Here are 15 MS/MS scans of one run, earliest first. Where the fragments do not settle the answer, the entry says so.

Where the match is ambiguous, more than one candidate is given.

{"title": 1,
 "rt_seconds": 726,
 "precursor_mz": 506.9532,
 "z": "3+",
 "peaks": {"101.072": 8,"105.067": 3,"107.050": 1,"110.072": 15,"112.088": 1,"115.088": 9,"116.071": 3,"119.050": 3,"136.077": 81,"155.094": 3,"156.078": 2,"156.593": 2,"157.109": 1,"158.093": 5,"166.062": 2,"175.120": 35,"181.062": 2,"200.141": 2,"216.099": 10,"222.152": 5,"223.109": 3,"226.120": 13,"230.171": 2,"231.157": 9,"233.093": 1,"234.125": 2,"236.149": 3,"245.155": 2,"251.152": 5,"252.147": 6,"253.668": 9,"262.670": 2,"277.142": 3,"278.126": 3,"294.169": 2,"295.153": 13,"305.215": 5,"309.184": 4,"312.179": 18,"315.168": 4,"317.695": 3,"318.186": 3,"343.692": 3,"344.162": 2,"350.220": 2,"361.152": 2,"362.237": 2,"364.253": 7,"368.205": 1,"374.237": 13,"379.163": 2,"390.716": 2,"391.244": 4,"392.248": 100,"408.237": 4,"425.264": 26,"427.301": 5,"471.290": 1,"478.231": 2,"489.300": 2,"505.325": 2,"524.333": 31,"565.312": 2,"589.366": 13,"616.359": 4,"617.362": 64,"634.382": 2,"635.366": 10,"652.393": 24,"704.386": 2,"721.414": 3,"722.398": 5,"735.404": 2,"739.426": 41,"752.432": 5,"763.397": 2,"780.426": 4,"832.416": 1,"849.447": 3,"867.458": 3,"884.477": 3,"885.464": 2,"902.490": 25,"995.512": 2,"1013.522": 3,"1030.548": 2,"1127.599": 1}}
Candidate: [TMTpro]-SPQYSQVIHR (confidence 99%)
Peak identities: y1 +R = 175.120 | y2 +H = 312.179 | y2^2+ = 156.593 | y3 +I = 425.264 | y4 +V = 524.333 | y4^2+ = 262.670 | y5 +Q = 652.393 | y6 +S = 739.426 | y7 +Y = 902.490 | y8 +Q = 1030.548 | y9 +P = 1127.599 | b1 +[TMTpro]-S = 392.248 | b2 +P = 489.300 | b3 +Q = 617.362 | b4 +Y = 780.426 | b5 +S = 867.458 | b6 +Q = 995.512 | y1-18 = 157.109 | y1-17 = 158.093 | y2-18 = 294.169 | y2-17 = 295.153 | y3-17 = 408.237 | y5-17 = 635.366 | y5-17^2+ = 318.186 | y6-18 = 721.414 | y6-17 = 722.398 | y7-18 = 884.477 | y7-17 = 885.464 | y8-17 = 1013.522 | b2-18 = 471.290 | b4-17 = 763.397 | b5-18 = 849.447 | a1 = 364.253 | a3 = 589.366 | a4 = 752.432 | internal SQ = 216.099 | internal PQ = 226.120 | internal IH = 251.152 | internal SQV = 315.168 | internal VIH = 350.220 | internal QYS-18 = 361.152 | internal QYS = 379.163 | internal YSQV = 478.231 | immonium Q = 101.072 | immonium H = 110.072 | immonium R-17 = 112.088 | immonium Y = 136.077 | cleaved tag = 305.215

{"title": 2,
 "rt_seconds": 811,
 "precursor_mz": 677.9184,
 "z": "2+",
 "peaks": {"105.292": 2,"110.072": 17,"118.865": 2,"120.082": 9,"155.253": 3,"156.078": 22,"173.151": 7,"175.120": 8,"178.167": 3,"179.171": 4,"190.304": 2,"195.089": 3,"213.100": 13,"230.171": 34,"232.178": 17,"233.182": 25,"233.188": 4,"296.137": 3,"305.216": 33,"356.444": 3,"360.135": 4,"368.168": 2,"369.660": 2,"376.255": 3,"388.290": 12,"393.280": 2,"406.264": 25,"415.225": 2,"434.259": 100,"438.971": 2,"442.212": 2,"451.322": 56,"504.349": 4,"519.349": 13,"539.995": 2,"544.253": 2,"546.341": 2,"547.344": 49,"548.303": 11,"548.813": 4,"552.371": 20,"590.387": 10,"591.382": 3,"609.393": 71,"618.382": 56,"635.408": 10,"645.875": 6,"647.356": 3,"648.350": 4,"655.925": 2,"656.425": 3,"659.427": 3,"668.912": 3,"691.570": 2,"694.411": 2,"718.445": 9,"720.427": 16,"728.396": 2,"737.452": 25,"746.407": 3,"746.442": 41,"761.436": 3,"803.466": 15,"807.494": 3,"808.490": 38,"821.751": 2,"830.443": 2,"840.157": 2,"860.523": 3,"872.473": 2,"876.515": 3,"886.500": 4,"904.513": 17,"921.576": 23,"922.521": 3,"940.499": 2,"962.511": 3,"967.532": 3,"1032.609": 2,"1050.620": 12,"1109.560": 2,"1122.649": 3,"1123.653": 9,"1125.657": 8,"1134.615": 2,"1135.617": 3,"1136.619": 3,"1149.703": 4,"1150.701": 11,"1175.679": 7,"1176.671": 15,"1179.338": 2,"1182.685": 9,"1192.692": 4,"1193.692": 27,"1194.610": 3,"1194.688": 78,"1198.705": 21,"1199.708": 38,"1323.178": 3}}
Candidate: [TMTpro]-ELAQGTK[TMTpro] (confidence 99%)
Peak identities: y1 +K[TMTpro] = 451.322 | y2 +T = 552.371 | y3 +G = 609.393 | y4 +Q = 737.452 | y5 +A = 808.490 | y6 +L = 921.576 | b1 +[TMTpro]-E = 434.259 | b2 +L = 547.344 | b3 +A = 618.382 | b4 +Q = 746.442 | b5 +G = 803.466 | b6 +T = 904.513 | y3-18 = 591.382 | y4-17 = 720.427 | b6-18 = 886.500 | a1 = 406.264 | a2 = 519.349 | a3 = 590.387 | a4 = 718.445 | a6 = 876.515 | prec-18^2+ = 668.912 | cleaved tag = 305.216

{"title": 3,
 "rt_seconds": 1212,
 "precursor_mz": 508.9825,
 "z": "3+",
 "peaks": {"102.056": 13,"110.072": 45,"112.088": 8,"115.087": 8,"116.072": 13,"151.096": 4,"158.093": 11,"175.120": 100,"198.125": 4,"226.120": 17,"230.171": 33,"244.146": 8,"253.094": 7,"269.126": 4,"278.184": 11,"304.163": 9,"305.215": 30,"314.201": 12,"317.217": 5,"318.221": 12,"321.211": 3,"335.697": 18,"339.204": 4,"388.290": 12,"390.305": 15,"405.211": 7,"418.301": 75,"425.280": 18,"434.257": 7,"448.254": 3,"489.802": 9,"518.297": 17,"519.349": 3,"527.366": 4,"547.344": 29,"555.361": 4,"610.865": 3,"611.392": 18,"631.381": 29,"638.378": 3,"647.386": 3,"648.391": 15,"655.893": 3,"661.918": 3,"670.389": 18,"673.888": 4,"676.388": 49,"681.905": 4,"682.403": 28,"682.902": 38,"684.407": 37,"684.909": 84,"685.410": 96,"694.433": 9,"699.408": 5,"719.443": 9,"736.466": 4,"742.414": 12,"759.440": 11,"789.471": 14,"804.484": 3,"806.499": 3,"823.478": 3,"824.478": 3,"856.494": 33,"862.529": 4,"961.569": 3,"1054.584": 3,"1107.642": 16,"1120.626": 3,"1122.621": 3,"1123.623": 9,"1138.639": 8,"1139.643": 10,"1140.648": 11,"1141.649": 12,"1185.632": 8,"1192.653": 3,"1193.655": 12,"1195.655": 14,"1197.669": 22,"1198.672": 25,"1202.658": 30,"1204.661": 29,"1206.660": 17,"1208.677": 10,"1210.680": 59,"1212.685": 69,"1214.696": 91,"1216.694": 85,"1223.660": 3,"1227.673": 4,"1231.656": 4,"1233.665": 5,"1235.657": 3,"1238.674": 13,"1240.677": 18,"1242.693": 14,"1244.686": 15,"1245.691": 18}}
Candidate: [TMTpro]-LEEIK[TMTpro]ER (confidence 90%)
Peak identities: y1 +R = 175.120 | y2 +E = 304.163 | y3 +K[TMTpro] = 736.466 | y4^2+ +I = 425.280 | y5^2+ +E = 489.802 | y6 +E = 1107.642 | b1 +[TMTpro]-L = 418.301 | b2 +E = 547.344 | b3 +E = 676.388 | b4 +I = 789.471 | b5^2+ +K[TMTpro] = 611.392 | y1-17 = 158.093 | y3-17 = 719.443 | y5-17 = 961.569 | a1 = 390.305 | a2 = 519.349 | a3 = 648.391 | internal EEIK[TMTpro] = 804.484 | immonium E = 102.056 | immonium R-17 = 112.088 | cleaved tag = 305.215
Probable co-eluting peptide: [TMTpro]-IHDPQLLTER [z=3] - y3 = 405.211 | y4 = 518.297 | b2 = 555.361 | y5 = 631.381 | b3 = 670.389 | y6 = 759.440 | y7 = 856.494

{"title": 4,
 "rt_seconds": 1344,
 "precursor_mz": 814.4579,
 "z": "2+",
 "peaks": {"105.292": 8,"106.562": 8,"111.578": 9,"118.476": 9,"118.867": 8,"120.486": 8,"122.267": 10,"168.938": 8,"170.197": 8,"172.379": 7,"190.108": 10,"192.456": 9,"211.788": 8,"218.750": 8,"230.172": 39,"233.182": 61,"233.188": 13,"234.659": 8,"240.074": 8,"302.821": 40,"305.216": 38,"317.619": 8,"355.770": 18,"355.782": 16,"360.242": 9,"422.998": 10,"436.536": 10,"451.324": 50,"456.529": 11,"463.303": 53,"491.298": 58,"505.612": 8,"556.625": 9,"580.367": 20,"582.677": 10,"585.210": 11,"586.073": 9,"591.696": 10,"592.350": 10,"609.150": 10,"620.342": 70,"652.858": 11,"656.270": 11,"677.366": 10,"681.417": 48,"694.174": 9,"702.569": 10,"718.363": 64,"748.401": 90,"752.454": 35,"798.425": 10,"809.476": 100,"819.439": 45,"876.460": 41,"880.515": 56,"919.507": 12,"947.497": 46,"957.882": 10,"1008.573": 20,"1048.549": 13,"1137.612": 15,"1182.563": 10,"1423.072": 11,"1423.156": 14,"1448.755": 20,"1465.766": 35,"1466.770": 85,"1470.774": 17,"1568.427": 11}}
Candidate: [TMTpro]-WEQAGATEK[TMTpro] (confidence 99%)
Peak identities: y1 +K[TMTpro] = 451.324 | y2 +E = 580.367 | y3 +T = 681.417 | y4 +A = 752.454 | y5 +G = 809.476 | y6 +A = 880.515 | y7 +Q = 1008.573 | y8 +E = 1137.612 | b1 +[TMTpro]-W = 491.298 | b2 +E = 620.342 | b3 +Q = 748.401 | b4 +A = 819.439 | b5 +G = 876.460 | b6 +A = 947.497 | b7 +T = 1048.549 | a1 = 463.303 | a2 = 592.350 | a6 = 919.507 | cleaved tag = 305.216

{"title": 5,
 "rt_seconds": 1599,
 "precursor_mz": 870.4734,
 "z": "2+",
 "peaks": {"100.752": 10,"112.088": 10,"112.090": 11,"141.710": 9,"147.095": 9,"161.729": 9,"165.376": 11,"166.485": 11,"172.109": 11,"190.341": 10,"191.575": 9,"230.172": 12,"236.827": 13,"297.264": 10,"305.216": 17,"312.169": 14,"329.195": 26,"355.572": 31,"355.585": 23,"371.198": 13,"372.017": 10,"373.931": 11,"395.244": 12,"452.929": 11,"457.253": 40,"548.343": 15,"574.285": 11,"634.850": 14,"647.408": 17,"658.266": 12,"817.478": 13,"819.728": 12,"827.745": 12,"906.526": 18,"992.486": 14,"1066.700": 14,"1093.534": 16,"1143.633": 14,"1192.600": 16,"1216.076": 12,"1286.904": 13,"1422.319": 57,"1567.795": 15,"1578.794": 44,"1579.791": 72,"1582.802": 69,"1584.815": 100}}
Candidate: [TMTpro]-SGVVTSATFEQPGR (confidence 90%)
Peak identities: y3 +PGR = 329.195 | y4 +Q = 457.253 | y9 = 992.486 | y10 +T = 1093.534 | y11 +V = 1192.600 | b3 +[TMTpro]-SGV = 548.343 | b4 +V = 647.408 | b7 +TSA = 906.526 | y3-17 = 312.169 | b6-18 = 817.478 | immonium R-17 = 112.088 | cleaved tag = 305.216

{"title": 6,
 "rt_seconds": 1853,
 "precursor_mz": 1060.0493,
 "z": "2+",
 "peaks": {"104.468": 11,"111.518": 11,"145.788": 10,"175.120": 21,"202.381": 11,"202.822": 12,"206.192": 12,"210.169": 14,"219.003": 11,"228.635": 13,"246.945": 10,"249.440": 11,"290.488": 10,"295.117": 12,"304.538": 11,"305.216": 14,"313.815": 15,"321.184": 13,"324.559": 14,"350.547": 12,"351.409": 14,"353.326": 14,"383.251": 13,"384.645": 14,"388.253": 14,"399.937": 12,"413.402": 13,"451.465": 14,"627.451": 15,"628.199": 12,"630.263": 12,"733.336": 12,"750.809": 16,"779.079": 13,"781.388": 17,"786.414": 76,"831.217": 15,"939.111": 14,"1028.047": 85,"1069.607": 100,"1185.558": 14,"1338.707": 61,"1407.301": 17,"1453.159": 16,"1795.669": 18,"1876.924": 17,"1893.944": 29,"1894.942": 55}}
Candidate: [TMTpro]-M[Oxidation]GQGSPGDALVPSGEQLR (confidence 60%)
Peak identities: y1 +R = 175.120 | y7 = 786.414 | y10 +ALV = 1069.607 | y13 +PGD = 1338.707 | b5 = 781.388 | prec-64^2+ = 1028.047 | cleaved tag = 305.216

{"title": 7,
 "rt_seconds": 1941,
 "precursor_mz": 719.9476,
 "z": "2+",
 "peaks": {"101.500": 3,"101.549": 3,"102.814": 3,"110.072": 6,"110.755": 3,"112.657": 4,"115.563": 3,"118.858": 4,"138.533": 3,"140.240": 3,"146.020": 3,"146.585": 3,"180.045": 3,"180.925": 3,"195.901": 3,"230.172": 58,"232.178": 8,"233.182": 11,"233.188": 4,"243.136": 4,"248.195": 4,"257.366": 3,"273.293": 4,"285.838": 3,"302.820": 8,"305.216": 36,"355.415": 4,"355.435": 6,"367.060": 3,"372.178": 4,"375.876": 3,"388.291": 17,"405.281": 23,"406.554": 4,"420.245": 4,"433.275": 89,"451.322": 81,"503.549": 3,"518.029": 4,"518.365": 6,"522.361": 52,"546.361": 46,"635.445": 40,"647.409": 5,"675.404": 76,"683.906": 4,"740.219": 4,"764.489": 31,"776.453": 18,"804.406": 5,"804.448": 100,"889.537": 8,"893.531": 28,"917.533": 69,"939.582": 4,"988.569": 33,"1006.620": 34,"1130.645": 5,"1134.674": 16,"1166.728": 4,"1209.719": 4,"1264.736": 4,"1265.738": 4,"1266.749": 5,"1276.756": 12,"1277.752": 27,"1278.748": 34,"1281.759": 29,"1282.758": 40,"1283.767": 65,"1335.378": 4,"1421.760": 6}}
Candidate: [TMTpro]-QLEELAK[TMTpro] (confidence 85%)
Peak identities: y1 +K[TMTpro] = 451.322 | y2 +A = 522.361 | y3 +L = 635.445 | y4 +E = 764.489 | y5 +E = 893.531 | y6 +L = 1006.620 | b1 +[TMTpro]-Q = 433.275 | b2 +L = 546.361 | b3 +E = 675.404 | b4 +E = 804.448 | b5 +L = 917.533 | b6 +A = 988.569 | a1 = 405.281 | a2 = 518.365 | a3 = 647.409 | a4 = 776.453 | a5 = 889.537 | internal LE = 243.136 | internal LEE = 372.178 | cleaved tag = 305.216

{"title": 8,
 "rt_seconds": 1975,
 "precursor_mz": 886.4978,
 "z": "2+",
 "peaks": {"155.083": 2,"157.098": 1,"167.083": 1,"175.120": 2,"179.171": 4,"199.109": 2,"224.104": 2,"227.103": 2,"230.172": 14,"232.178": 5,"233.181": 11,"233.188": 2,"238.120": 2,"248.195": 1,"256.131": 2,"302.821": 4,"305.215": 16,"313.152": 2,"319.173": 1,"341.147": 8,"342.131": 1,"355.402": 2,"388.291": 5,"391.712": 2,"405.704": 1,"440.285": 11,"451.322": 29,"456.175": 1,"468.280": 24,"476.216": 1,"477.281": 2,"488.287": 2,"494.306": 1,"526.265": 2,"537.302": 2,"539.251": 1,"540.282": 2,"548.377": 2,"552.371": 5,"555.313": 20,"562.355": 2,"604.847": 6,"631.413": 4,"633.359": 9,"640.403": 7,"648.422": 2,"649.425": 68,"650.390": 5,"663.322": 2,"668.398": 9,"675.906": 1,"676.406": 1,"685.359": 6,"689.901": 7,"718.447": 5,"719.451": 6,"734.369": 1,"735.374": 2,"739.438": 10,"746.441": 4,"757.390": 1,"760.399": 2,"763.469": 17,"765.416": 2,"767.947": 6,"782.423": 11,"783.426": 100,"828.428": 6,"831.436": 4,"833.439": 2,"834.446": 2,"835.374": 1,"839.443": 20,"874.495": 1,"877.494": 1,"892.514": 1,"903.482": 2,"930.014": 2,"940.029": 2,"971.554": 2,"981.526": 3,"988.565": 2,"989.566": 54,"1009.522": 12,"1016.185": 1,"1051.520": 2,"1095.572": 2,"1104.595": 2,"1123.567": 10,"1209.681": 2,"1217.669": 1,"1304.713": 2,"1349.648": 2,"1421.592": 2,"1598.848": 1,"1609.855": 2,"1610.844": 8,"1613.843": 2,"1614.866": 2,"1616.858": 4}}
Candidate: [TMTpro]-YSLDPENPTK[TMTpro] (confidence 99%)
Peak identities: y1 +K[TMTpro] = 451.322 | y2 +T = 552.371 | y3 +P = 649.425 | y4 +N = 763.469 | y5 +E = 892.514 | y6 +P = 989.566 | y7 +D = 1104.595 | y8 +L = 1217.669 | y9 +S = 1304.713 | b1 +[TMTpro]-Y = 468.280 | b2 +S = 555.313 | b3 +L = 668.398 | b4 +D = 783.426 | b6 +PE = 1009.522 | b7 +N = 1123.567 | y3-18 = 631.413 | y4-17 = 746.441 | y5-18 = 874.495 | y6-18 = 971.554 | b2-18 = 537.302 | b3-18 = 650.390 | b4-18 = 765.416 | a1 = 440.285 | a3 = 640.403 | a6 = 981.526 | a7 = 1095.572 | prec-18^2+ = 877.494 | internal PT = 199.109 | internal PE = 227.103 | internal NPT = 313.152 | internal PEN = 341.147 | internal DPE = 342.131 | internal DPEN = 456.175 | internal PENPT = 539.251 | cleaved tag = 305.215

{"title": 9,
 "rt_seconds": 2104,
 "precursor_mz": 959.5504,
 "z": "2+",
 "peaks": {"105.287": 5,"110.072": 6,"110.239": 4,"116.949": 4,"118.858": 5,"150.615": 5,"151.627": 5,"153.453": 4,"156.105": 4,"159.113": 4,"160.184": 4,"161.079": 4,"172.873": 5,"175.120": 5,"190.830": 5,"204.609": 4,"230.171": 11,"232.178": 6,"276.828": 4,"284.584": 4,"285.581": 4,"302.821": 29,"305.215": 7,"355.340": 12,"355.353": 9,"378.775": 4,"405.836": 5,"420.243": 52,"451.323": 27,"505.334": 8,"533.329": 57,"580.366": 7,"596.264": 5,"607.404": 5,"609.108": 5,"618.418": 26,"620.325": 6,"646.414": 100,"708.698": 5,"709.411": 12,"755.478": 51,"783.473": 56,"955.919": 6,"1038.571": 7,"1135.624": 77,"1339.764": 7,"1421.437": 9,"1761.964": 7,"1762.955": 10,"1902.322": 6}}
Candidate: [TMTpro]-DLLHPSLEEEK[TMTpro] (confidence 99%)
Peak identities: y1 +K[TMTpro] = 451.323 | y2 +E = 580.366 | y3 +E = 709.411 | y6 +SLE = 1038.571 | y7 +P = 1135.624 | b1 +[TMTpro]-D = 420.243 | b2 +L = 533.329 | b3 +L = 646.414 | b4 +H = 783.473 | a2 = 505.334 | a3 = 618.418 | a4 = 755.478 | immonium H = 110.072 | cleaved tag = 305.215

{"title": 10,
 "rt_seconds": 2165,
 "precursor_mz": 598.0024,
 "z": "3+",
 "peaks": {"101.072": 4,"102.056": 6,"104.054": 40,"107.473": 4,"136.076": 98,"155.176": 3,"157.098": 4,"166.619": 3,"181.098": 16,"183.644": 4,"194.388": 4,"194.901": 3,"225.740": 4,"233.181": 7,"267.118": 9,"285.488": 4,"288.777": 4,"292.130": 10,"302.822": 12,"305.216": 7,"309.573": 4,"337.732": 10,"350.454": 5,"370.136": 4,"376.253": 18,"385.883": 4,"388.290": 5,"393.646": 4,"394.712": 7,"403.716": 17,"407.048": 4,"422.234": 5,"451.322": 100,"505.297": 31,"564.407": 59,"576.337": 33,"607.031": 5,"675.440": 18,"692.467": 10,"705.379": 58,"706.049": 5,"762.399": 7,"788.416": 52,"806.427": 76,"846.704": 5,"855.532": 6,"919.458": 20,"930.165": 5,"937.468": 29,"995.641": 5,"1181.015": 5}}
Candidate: [TMTpro]-AEAETMYQIK[TMTpro] (confidence 99%)
Peak identities: y1 +K[TMTpro] = 451.322 | y2 +I = 564.407 | y3 +Q = 692.467 | y4 +Y = 855.532 | b1 +[TMTpro]-A = 376.253 | b2 +E = 505.297 | b3 +A = 576.337 | b4 +E = 705.379 | b5 +T = 806.427 | b6 +M = 937.468 | y3-17 = 675.440 | b5-18 = 788.416 | b6-18 = 919.458 | internal YQ = 292.130 | immonium Q = 101.072 | immonium E = 102.056 | immonium M = 104.054 | immonium Y = 136.076 | cleaved tag = 305.216

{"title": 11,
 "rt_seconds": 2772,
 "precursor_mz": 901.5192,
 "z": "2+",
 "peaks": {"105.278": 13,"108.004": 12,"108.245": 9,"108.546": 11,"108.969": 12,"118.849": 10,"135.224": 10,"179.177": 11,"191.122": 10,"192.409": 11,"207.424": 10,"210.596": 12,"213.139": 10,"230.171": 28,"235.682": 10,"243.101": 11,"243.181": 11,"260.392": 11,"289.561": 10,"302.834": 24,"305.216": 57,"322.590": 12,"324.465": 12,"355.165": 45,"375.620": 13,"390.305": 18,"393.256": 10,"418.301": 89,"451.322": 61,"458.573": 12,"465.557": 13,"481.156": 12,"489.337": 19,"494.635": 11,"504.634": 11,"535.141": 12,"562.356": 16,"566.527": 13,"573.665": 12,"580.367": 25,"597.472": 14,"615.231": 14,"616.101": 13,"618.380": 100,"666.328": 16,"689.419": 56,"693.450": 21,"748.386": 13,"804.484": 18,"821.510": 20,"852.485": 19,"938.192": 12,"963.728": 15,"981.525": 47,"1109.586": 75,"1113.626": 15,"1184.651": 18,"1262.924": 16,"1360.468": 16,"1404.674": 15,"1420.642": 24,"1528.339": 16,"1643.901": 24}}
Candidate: [TMTpro]-LAEAYEQIEK[TMTpro] (confidence 99%)
Peak identities: y1 +K[TMTpro] = 451.322 | y2 +E = 580.367 | y3 +I = 693.450 | y4 +Q = 821.510 | y6 +YE = 1113.626 | y7 +A = 1184.651 | b1 +[TMTpro]-L = 418.301 | b2 +A = 489.337 | b3 +E = 618.380 | b4 +A = 689.419 | b5 +Y = 852.485 | b6 +E = 981.525 | b7 +Q = 1109.586 | y2-18 = 562.356 | y4-17 = 804.484 | a1 = 390.305 | cleaved tag = 305.216

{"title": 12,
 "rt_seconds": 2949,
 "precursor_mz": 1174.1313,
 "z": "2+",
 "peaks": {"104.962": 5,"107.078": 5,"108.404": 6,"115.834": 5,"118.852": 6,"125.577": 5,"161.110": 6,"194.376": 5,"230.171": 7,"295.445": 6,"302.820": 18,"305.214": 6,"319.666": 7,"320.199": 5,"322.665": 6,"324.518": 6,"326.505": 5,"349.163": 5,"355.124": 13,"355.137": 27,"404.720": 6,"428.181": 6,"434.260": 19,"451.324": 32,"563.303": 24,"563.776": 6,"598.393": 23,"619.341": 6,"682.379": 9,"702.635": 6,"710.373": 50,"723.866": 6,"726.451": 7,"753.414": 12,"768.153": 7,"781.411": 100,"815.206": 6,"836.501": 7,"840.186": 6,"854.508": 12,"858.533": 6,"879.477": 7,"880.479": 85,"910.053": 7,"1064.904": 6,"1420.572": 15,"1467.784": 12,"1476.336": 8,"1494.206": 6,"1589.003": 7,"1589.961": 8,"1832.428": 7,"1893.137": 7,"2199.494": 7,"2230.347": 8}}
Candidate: [TMTpro]-EEFAVPENSSVQQFK[TMTpro] (confidence 99%)
Peak identities: y1 +K[TMTpro] = 451.324 | y2 +F = 598.393 | y3 +Q = 726.451 | y4 +Q = 854.508 | y10 = 1467.784 | b1 +[TMTpro]-E = 434.260 | b2 +E = 563.303 | b3 +F = 710.373 | b4 +A = 781.411 | b5 +V = 880.479 | y4-18 = 836.501 | a3 = 682.379 | a4 = 753.414 | internal PENS = 428.181 | cleaved tag = 305.214

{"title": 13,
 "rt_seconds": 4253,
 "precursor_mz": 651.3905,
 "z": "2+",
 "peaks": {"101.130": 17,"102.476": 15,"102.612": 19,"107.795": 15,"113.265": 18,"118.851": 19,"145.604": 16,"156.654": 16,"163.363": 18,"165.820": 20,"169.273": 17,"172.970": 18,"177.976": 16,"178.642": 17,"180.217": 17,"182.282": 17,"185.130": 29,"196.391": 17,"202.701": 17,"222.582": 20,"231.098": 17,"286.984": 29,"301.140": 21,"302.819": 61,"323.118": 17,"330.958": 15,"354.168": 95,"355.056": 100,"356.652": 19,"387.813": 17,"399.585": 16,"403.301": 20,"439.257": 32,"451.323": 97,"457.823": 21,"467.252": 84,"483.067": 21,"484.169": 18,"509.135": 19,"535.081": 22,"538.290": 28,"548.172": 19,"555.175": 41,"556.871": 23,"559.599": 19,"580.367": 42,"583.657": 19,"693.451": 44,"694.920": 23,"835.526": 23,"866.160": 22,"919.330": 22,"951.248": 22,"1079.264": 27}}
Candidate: no reliable match

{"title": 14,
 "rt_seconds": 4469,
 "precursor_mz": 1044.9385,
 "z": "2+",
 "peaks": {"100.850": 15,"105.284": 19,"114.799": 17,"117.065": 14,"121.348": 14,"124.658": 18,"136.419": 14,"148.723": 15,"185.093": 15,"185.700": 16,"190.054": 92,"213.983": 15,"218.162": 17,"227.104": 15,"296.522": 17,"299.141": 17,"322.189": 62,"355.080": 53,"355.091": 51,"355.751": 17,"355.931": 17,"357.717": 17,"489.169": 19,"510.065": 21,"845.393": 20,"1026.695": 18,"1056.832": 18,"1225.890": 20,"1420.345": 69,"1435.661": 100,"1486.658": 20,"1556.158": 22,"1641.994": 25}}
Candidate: [Acetyl]-M[Oxidation]ETSM[Oxidation]PEYYEVFGEFR (confidence 60%)
Peak identities: y2 +FR = 322.189 | y11 = 1435.661 | b1 +[Acetyl]-M[Oxidation] = 190.054 | b4-18 = 489.169

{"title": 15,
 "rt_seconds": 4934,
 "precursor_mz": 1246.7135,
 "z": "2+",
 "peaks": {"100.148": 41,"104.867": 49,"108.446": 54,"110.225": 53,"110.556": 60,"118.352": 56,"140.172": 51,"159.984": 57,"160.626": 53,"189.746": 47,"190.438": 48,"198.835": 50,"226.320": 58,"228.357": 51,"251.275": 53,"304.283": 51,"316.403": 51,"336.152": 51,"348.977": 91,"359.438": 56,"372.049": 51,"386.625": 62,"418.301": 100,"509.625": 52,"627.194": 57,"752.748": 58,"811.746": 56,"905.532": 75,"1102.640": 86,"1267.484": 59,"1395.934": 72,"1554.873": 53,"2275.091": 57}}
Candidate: [TMTpro]-LVVLDEELEGVSPDELK[TMTpro] (confidence 55%)
Peak identities: y5 = 905.532 | b1 +[TMTpro]-L = 418.301 | b7 = 1102.640

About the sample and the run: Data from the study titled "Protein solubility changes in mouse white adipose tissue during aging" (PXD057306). Biological source: Mus musculus. The study examines how protein solubility (the insoluble proteome) changes in mouse white adipose tissue with aging. Soluble and insoluble tissue fractions were labeled with 18-plex TMT, pooled into one mix, and analyzed as a series of basic pH reverse phase fractions. Sample conditions: run type: fraction series; material: white adipose tissue; fraction: basic pH reverse phase fraction 26. Peptides were produced with trypsin as the protease. Peptides were fragmented with HCD and the spectra were recorded on Q Exactive HF.